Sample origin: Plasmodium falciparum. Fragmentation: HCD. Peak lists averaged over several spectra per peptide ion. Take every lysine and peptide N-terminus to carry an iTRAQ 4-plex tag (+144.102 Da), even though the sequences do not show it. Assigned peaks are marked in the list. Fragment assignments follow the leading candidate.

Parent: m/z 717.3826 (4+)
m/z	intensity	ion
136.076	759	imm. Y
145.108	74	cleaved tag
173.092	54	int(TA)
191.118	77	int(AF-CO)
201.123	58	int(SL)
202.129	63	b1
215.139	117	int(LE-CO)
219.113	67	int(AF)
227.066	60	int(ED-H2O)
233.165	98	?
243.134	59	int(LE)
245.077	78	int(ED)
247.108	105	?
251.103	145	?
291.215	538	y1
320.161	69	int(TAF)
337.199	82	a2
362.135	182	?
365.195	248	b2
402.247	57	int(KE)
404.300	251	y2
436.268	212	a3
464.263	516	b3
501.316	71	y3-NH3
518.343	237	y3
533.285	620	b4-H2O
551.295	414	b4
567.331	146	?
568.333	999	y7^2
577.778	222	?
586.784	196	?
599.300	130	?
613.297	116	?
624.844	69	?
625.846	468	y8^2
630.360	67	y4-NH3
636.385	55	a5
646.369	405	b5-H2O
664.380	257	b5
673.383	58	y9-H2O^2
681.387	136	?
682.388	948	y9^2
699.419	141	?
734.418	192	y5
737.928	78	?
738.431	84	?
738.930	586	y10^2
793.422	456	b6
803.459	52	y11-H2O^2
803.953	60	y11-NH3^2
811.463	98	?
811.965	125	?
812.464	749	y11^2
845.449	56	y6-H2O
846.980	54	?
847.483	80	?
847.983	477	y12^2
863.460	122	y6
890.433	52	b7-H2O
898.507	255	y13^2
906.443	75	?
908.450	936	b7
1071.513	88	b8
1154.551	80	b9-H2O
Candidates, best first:
  GYVSLEDYTAFLIDKESENIK	near certain, 99%
Theoretical neutral mass: 2865.5013 Da
Matched intensity: 84%
Bonds covered: 19 of 20